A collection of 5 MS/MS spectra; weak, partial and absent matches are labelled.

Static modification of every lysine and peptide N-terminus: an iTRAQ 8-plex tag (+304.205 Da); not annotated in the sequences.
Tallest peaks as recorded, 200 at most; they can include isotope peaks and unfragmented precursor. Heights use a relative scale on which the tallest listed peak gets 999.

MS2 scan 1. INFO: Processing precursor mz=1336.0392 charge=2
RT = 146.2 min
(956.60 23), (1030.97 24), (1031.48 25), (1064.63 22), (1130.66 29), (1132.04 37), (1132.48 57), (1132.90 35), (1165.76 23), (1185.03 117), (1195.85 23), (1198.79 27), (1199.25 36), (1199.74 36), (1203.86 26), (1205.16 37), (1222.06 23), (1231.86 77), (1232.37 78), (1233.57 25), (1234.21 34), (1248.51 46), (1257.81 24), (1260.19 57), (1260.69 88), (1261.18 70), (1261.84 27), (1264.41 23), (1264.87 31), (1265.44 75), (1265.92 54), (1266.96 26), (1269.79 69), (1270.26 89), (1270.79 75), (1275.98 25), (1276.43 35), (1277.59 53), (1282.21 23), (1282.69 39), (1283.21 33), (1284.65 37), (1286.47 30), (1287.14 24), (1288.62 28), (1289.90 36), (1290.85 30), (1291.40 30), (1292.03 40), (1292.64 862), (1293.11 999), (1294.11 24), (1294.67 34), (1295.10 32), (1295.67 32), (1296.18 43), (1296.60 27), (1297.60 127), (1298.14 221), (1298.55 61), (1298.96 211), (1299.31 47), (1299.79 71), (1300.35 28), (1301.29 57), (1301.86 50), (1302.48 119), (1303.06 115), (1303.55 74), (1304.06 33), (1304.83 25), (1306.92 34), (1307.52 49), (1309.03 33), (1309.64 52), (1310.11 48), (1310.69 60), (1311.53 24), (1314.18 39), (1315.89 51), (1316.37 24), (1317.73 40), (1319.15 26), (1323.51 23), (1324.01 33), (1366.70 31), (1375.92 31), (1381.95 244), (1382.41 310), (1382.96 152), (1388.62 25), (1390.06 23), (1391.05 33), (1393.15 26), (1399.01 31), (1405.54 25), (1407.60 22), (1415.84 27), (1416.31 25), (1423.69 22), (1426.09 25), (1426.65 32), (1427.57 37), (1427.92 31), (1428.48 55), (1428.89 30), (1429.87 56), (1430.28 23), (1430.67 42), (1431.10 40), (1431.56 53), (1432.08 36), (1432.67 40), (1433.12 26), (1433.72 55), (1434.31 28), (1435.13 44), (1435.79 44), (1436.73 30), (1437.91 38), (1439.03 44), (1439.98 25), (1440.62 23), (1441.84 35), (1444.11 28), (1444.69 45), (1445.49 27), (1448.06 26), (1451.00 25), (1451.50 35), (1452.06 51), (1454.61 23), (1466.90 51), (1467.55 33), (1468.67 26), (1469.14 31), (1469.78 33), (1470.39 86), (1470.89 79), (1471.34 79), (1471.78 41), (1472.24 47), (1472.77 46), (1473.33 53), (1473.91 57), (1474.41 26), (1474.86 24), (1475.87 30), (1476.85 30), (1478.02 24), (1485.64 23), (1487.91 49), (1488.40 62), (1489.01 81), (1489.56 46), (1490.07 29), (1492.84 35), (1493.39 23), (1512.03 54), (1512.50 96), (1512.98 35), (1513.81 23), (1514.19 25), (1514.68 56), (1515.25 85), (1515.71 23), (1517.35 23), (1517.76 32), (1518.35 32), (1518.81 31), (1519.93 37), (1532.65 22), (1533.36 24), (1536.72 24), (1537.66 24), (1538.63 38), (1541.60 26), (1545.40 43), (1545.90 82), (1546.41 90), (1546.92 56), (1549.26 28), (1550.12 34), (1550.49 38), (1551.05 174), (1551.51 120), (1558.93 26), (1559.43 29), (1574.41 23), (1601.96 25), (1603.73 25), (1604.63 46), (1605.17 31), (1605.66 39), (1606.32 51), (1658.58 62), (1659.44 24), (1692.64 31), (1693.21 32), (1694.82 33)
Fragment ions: -
Candidate sequences: no reliable match

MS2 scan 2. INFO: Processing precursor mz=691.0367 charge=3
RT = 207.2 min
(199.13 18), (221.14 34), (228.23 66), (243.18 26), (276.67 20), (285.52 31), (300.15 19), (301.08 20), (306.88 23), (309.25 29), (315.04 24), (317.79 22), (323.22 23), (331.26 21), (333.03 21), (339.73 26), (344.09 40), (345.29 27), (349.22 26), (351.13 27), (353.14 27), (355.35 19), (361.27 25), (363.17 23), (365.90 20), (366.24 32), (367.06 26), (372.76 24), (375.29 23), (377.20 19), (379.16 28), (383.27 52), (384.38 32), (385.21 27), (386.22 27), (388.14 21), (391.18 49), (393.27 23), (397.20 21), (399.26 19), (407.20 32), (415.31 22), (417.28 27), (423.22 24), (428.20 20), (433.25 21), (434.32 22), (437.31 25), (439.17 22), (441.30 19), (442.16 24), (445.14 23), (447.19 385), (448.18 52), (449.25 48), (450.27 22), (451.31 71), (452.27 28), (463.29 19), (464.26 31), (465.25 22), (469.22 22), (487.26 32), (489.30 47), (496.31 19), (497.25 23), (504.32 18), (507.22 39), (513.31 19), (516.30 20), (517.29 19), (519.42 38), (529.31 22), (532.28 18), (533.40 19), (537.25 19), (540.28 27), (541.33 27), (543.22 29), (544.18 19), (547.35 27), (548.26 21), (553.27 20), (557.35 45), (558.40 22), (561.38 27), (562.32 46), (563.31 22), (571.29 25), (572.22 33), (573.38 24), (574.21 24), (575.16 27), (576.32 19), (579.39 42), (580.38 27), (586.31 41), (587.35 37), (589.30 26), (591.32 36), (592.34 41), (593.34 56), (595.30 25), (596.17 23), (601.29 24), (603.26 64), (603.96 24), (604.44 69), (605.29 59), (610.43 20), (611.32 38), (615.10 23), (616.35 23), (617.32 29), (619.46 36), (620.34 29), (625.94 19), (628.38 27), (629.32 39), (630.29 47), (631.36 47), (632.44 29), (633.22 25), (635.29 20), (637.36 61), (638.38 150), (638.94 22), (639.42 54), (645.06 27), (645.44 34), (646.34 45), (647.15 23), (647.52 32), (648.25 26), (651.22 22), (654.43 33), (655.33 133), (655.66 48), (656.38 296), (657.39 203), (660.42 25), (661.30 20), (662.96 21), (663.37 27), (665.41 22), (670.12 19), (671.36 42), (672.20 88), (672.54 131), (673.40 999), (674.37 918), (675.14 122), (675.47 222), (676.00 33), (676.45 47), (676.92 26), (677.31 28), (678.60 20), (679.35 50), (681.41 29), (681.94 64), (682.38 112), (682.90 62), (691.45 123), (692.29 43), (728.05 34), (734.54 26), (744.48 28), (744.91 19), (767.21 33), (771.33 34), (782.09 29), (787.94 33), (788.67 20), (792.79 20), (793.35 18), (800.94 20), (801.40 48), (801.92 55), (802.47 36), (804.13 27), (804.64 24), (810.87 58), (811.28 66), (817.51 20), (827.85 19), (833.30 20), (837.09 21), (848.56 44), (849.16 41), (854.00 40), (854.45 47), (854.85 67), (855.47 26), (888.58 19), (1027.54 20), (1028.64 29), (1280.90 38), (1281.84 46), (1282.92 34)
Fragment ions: -
Candidate sequences: no reliable match

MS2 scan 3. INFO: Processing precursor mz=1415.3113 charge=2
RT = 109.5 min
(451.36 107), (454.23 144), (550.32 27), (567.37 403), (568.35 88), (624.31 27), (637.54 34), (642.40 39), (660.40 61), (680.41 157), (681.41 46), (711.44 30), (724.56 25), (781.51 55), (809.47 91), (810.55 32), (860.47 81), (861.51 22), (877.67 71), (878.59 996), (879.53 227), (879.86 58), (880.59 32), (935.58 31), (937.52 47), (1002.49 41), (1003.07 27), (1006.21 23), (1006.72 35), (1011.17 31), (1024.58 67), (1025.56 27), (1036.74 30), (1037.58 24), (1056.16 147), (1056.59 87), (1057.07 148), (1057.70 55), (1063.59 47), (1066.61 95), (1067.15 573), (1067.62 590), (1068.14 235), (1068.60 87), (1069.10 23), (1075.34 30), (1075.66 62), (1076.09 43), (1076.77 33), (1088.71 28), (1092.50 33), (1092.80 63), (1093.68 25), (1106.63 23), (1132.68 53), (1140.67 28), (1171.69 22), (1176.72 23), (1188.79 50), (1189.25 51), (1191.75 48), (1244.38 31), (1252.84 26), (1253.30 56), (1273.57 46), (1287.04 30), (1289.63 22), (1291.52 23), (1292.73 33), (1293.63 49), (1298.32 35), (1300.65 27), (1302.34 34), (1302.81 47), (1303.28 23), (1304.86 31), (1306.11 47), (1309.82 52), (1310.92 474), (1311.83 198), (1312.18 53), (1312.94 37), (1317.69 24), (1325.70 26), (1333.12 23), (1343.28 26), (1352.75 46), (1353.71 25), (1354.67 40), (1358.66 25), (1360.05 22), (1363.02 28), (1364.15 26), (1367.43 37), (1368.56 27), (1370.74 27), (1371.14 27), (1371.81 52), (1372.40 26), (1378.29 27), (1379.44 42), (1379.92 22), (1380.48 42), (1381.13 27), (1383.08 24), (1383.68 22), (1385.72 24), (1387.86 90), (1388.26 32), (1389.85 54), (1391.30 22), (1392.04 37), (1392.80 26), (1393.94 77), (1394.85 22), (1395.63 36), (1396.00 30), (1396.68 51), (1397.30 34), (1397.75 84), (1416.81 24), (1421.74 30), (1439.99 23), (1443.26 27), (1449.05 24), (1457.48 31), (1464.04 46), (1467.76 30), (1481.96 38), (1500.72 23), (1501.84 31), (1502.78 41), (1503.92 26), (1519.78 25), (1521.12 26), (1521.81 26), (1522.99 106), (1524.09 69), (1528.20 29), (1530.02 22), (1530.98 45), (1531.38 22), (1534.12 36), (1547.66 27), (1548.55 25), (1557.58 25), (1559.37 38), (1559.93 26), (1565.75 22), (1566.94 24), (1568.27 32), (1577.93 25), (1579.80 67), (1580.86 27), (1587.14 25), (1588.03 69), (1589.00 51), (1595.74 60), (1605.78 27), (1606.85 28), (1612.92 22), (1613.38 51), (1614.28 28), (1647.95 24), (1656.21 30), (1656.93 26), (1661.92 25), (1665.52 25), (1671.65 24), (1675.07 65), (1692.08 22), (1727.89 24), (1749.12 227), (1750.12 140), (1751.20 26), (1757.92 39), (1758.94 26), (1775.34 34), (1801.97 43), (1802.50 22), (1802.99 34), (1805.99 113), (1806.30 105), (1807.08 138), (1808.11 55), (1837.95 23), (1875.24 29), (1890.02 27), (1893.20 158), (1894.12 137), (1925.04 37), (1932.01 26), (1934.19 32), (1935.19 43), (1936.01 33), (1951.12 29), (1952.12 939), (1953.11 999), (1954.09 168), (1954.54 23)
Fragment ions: -
Candidate sequences: none found

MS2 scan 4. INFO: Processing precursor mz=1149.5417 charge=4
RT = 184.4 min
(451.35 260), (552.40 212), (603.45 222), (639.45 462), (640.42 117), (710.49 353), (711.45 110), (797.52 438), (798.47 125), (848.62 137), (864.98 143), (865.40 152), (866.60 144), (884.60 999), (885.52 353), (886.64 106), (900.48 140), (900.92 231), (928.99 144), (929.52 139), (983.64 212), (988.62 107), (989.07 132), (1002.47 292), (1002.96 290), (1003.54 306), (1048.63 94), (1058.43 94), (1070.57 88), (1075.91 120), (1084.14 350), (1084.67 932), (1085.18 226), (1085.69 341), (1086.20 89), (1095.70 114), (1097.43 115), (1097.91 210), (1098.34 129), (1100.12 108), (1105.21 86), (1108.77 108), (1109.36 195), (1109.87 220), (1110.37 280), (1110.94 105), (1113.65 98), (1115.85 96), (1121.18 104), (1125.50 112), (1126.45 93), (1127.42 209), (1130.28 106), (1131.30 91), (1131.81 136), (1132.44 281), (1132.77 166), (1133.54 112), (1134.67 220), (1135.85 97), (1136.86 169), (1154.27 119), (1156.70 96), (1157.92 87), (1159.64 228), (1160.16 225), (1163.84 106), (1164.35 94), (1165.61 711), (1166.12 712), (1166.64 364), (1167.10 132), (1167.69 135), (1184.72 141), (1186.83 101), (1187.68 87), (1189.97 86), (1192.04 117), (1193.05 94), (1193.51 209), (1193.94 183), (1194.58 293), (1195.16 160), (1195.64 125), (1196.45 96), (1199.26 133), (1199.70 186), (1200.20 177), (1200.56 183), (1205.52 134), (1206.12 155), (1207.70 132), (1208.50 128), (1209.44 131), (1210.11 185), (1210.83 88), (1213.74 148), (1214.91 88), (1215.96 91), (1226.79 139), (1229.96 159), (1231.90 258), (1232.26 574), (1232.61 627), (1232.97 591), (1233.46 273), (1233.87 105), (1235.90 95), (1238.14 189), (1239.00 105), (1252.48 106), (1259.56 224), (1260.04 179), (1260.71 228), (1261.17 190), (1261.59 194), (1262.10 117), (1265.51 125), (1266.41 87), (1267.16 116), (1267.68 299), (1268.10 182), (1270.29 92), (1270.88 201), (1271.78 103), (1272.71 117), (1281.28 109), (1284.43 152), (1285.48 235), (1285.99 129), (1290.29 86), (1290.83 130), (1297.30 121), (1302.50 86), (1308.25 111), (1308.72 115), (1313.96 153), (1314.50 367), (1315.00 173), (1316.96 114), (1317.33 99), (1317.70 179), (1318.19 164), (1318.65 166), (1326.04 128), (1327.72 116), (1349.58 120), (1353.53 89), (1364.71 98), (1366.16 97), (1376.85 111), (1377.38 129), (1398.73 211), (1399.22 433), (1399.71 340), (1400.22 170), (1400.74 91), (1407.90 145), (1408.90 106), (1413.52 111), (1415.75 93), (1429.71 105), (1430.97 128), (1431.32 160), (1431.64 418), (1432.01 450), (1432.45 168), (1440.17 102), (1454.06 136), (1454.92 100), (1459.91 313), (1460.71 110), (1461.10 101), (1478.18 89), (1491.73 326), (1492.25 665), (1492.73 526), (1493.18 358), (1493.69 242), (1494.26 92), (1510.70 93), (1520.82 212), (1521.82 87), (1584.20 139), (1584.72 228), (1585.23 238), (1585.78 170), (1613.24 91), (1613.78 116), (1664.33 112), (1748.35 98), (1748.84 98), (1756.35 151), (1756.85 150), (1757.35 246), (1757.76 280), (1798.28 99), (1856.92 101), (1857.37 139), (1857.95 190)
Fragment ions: -
Candidate sequences: no reliable match

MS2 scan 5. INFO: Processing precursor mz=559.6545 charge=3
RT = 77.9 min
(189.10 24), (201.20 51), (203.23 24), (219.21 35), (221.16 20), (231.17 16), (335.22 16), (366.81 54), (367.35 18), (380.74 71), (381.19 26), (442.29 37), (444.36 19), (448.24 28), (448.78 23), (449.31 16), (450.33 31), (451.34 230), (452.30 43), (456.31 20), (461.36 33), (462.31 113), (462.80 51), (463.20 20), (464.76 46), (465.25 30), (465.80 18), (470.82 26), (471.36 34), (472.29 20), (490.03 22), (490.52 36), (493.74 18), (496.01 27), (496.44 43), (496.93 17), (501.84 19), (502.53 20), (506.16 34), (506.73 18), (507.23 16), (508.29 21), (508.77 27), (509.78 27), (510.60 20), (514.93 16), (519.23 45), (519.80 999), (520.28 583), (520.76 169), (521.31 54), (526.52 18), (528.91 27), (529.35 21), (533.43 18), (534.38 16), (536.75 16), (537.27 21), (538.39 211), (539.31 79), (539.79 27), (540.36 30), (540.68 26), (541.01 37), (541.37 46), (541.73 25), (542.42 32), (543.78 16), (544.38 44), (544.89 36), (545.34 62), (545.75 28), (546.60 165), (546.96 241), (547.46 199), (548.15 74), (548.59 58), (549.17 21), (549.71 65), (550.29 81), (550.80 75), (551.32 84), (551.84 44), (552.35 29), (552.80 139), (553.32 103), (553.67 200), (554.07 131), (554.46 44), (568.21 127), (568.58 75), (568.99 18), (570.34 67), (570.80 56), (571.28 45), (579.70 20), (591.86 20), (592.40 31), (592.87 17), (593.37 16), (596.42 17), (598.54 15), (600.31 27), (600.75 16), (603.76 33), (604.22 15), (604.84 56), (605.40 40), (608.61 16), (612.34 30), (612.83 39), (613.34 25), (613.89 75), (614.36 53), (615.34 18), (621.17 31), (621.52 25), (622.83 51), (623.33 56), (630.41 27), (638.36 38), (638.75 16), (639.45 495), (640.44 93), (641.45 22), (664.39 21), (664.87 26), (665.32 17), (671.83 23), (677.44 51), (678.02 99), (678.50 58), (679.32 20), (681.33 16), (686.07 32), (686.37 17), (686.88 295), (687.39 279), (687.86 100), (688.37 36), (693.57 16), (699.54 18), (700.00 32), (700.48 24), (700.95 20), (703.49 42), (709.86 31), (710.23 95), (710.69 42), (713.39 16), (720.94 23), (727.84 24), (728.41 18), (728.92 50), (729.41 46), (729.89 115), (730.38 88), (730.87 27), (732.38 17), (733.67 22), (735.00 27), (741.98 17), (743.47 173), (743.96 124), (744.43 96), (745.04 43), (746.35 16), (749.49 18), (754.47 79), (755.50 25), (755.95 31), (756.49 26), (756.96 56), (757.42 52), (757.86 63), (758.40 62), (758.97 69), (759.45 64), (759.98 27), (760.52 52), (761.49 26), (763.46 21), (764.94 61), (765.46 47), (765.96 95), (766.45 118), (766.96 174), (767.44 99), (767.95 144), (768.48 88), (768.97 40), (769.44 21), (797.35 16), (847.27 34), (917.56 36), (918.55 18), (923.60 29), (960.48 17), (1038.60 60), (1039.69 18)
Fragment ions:
y1+ 451.34
y1+ 13C 452.30
b1+ 461.36
b4++ 462.31
b5++ 519.80
y2+ 538.39
y2+ 13C 539.31
precursor-H2O+++ 553.67
y3+ 639.45
y3+ 13C 640.44
b3-NH3+ 743.47
y4+ 754.47
y4+ 13C 755.50
y5+ 917.56
y5+ 13C 918.55
b4+ 923.60
b5+ 1038.60
b5+ 13C 1039.69
Candidate sequences:
#1 RWIYDTSK - 85%
#2 anything else - 15%

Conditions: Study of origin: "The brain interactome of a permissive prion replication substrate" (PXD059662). Taxonomy: Mus musculus. Transcardiac 2% formaldehyde perfusion crosslinking; brain lysate immunoprecipitation with anti-PrP Fab (HuM-D18) beads; acid elution, TCEP reduction, 4-vinylpyridine alkylation, trypsin digestion, iTRAQ 8-plex labelling, C18 cleanup; LC-MS/MS on Orbitrap Fusion. Protease for the digest: trypsin. Fragmentation by CID; spectra measured on Orbitrap Fusion. Fragment tolerance: 0.5 m/z.